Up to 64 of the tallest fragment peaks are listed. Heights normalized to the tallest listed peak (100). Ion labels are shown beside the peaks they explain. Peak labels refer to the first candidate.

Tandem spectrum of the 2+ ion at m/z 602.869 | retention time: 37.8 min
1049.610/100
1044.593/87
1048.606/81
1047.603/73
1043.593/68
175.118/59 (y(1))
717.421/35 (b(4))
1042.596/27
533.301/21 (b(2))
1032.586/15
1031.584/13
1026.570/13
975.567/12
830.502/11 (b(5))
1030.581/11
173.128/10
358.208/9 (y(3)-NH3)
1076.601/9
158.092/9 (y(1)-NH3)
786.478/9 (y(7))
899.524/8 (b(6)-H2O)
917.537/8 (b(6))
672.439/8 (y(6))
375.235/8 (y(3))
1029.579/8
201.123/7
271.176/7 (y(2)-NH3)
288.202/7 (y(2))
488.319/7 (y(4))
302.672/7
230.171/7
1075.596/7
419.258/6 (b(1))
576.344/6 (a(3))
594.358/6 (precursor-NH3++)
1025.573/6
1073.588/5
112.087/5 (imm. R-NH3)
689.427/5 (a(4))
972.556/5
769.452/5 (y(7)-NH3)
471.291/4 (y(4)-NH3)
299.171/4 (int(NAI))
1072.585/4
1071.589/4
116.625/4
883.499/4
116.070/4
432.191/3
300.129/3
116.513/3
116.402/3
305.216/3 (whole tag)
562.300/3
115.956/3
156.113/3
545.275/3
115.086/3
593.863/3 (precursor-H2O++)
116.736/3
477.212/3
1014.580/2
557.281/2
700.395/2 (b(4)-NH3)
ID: [TMTpro]-NNAIISLR
How sure: 99%
Molecular formula: C46[13C]7H94N14[15N]2O15
Theoretical neutral mass: 1203.7260 Da
Intensity explained: 29%
Cleavages seen: 6 of 7
Protein: Zinc transporter ZIP10 (SLC39A10, Q9ULF5)
Neutral mass: 1203.723 Da
Residues the ladder does not order: A3-I4

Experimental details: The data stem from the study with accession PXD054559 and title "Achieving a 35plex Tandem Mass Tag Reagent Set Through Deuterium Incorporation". The sample was sourced from Homo sapiens. Sample details: material: cells. The sample was digested using trypsin. Fragmentation = HCD.